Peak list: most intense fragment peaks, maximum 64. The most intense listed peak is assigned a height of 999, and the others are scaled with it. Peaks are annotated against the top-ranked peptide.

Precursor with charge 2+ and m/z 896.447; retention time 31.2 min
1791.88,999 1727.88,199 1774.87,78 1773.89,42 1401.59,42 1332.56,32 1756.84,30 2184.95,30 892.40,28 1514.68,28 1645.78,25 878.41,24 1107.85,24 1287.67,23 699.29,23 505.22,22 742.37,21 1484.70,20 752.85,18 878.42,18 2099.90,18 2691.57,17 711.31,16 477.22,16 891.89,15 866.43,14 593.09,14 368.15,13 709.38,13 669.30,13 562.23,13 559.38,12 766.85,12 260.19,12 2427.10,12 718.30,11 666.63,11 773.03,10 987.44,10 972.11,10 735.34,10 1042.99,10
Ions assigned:
* 260.19 = y2+ +LK
* 559.38 = y5+ +VSL
* 1287.67 = y13+
* 368.15 = b3+ +FYG
* 505.22 = b4+ +H
* 562.23 = b5+ +G
* 699.29 = b6+ +H
* 1332.56 = b13+
* 766.85 = b15++ +SL
* 1645.78 = b16+ +L
* 1401.59 = b14-H2O+
* 1514.68 = b15-H2O+
* 477.22 = a4+
* 1791.88 = prec+
Putative peptide: FYGHGHGGTTM(+15.99)AVSLLK
ID confidence: 0.90
Next best: nothing close
Calculated monoisotopic mass: 1790.8774 Da
Intensity explained: 63%
Backbone bonds with an ion: 8 of 16
Residues whose order the peaks leave open: F1-G3, G7-A12, S14-L15

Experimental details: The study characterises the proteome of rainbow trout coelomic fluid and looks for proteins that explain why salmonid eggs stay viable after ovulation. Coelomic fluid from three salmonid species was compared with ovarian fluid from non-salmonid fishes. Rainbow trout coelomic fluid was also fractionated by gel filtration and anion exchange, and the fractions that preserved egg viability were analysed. The sample was digested using trypsin. The instrument used was timsTOF Pro.